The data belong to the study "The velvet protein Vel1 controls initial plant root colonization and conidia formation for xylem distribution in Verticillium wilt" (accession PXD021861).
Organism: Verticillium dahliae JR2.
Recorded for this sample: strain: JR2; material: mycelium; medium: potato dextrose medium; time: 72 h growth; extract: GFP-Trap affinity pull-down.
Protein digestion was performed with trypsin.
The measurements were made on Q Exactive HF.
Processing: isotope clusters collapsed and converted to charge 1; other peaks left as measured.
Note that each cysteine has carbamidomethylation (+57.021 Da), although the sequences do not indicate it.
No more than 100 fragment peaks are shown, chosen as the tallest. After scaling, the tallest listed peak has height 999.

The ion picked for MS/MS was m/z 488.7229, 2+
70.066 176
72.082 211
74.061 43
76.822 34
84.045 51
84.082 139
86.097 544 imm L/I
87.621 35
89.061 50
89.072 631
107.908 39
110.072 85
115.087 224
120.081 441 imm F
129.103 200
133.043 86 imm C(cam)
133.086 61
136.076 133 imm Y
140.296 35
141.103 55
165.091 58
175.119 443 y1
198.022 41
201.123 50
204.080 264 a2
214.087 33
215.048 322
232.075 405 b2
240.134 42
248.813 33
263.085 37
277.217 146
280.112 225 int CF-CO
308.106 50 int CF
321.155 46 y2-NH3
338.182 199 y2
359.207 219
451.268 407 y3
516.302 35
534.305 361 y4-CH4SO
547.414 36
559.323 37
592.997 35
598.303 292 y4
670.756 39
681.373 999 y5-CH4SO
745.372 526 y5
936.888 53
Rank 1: ACFM[Oxidation]LYR - 0.99
Formula: C43H65N11O11S2; Calculated monoisotopic mass: 975.4306 Da; Protein: 4-aminobutyrate aminotransferase (BJF96_g9582, A0A2J8CPC2); Residues: 137-143; Residues the ladder does not order: A1-C2